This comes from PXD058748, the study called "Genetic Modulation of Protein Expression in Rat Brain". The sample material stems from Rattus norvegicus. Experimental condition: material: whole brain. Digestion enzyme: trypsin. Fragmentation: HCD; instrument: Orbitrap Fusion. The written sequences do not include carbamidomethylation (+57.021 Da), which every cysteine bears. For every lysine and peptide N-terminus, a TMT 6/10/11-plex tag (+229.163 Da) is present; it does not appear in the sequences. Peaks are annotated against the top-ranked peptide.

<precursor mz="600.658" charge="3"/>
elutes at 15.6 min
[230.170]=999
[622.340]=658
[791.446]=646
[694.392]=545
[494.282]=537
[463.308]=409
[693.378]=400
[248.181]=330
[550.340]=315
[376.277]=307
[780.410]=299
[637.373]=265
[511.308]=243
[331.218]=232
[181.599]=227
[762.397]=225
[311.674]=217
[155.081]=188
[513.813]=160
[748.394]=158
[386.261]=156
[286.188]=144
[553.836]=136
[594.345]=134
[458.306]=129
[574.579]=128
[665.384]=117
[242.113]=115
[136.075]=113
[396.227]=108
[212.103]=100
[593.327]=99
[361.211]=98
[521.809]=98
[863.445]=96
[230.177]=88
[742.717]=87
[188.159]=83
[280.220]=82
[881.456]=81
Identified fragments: 230.17 -> whole tag; 622.34 -> b3; 791.45 -> y6; 694.39 -> y5; 494.28 -> b2; 463.31 -> y2; 693.38 -> b4; 550.34 -> y3; 376.28 -> y1; 780.41 -> b5; 637.37 -> y4; 331.22 -> b1; 762.40 -> b5-H2O; 155.08 -> int(PG); 594.35 -> a3; 665.38 -> a4; 242.11 -> int(PGS); 136.08 -> imm Y; 396.23 -> y6(2+); 863.45 -> b6-H2O; 881.46 -> b6
Ranking:
1) TYQASTQPGSSSK (0.99)
Molecular formula: C71[13C]8H128N18[15N]2O27
Monoisotopic mass: 1798.9467 Da
Matched intensity: 71%
Bonds covered: 12 of 12
Measured neutral mass: 1798.952 Da
Order taken from the database: none